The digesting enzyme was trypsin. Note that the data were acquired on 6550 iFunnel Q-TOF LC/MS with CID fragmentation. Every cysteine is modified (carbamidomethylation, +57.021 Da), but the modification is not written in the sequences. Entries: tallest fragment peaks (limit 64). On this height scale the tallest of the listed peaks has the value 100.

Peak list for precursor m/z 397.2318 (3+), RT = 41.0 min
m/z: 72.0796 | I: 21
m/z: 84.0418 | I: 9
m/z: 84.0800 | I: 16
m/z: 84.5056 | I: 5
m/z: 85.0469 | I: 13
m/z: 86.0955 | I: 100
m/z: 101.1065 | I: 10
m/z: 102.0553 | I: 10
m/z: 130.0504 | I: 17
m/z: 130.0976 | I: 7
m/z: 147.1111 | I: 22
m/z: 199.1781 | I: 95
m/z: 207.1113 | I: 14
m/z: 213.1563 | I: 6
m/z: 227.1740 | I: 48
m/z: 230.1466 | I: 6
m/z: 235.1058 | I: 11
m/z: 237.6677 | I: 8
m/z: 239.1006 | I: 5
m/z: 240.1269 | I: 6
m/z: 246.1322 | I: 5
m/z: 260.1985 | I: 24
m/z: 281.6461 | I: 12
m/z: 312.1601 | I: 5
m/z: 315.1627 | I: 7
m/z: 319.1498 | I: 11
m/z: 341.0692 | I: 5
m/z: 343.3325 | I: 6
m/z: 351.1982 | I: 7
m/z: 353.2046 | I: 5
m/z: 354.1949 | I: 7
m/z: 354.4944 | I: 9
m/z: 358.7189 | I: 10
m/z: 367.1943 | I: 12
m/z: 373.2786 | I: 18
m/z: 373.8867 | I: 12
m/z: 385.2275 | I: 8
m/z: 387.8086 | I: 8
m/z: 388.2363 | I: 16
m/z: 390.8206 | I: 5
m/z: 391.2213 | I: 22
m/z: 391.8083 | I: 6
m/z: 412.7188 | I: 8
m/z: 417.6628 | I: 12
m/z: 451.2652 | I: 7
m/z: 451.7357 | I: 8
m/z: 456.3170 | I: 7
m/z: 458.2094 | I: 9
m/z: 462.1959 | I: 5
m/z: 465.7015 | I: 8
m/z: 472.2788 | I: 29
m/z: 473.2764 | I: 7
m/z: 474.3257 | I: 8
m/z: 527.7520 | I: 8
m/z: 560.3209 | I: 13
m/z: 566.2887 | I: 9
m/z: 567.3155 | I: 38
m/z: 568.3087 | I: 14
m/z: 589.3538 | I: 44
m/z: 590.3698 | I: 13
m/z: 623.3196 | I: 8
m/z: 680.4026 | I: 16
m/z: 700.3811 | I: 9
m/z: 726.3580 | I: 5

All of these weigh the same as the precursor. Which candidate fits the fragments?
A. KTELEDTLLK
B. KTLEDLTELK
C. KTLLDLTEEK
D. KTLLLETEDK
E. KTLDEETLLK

Candidate A: KTELEDTLLK. How many b and y ions match? 8 for A, 5 for B, 3 for C, 3 for D and 6 for E.

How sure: 90%
Peaks accounted for: 86.0955 (Imm-L/I); 589.3538 (y5); 472.2788 (b4); 260.1985 (y2); 147.1111 (y1); 391.2213 (parent-H2O 3+); 373.2786 (y3); 84.0800 (Imm-K-NH3); 101.1065 (a1); 102.0553 (Imm-E); 700.3811 (y6-H2O); 237.6677 (y4 2+); 474.3257 (y4); 456.3170 (y4-H2O); 230.1466 (b2)